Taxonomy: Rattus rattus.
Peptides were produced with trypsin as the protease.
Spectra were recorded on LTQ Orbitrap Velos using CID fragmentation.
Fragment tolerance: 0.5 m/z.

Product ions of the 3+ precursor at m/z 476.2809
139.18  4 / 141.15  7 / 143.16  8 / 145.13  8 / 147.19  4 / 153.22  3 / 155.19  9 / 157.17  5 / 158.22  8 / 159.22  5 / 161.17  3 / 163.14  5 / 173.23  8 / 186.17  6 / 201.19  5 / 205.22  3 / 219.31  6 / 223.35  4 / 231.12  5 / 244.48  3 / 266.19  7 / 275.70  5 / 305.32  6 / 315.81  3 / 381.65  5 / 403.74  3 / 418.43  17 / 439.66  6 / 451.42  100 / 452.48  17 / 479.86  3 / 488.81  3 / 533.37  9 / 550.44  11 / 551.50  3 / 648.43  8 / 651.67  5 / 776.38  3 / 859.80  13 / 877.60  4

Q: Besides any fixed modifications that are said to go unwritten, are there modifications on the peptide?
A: Yes, the peptide has an iTRAQ 8-plex tag on the N-terminus and an iTRAQ 8-plex tag on K7.

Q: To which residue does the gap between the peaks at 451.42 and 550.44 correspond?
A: The gap is 99.02, which matches valine (V), residue mass 99.07.

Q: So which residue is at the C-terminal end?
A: K = lysine.

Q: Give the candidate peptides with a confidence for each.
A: (itraq8)-IDDQTVK(itraq8)
Confidence in the match: 0.99

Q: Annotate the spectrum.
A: 418.43 is b1, 451.42 is y1, 452.48 is y1 13C, 479.86 is b6-H2O++, 488.81 is b6++, 533.37 is b2, 550.44 is y2, 551.50 is y2 13C, 648.43 is b3, 776.38 is b4